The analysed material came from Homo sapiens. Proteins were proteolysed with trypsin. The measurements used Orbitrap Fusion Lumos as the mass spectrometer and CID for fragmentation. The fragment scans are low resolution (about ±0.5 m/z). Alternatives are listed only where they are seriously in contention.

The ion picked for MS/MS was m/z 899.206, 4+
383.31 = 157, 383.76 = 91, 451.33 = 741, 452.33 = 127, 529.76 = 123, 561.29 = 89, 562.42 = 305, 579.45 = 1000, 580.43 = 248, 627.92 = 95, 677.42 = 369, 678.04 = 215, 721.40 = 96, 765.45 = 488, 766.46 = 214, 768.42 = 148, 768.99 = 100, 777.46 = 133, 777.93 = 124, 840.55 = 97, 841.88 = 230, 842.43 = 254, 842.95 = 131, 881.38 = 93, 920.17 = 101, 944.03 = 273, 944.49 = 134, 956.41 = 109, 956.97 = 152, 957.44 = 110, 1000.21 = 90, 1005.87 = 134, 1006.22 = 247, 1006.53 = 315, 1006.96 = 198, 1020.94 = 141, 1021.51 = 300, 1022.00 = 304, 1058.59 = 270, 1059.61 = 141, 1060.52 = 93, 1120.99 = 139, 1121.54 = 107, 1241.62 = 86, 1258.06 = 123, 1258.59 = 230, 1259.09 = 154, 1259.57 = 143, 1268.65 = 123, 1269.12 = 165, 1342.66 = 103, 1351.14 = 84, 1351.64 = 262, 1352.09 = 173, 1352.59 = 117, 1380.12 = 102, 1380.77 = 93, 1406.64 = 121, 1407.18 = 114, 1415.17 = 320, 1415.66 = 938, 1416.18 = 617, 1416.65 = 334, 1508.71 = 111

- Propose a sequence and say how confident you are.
  SFIK(tmtpro)DYPVVSIEDPFDQDDWGAWQK(tmtpro) (confidence 99%)

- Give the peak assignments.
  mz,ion
383.31,y3²⁺
451.33,y1
452.33,y1+i
529.76,b6²⁺
561.29,y2-H2O
579.45,y2
580.43,y2+i
627.92,b8²⁺
677.42,b9²⁺
765.45,y3
766.46,y3+i
842.43,b12²⁺
956.41,y13²⁺
1020.94,y14²⁺
1022.00,b15²⁺
1058.59,b6
1059.61,b6+i
1258.59,b19²⁺
1269.12,y19²⁺
1351.64,b20²⁺
1380.12,b21²⁺
1415.66,b22²⁺
1508.71,b23²⁺

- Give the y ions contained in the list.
  y1, y2, y3, y13, y14 and y19.

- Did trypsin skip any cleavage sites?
  Yes; the enzyme missed 1, after K4.

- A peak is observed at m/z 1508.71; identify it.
  m/z 1508.71 is due to b23²⁺, that is, the first 23 residues (SFIKDYPVVSIEDPFDQDDWGAW), charge 2+.

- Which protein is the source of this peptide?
  Alpha-enolase (ENO1, P06733), residues 282 to 306.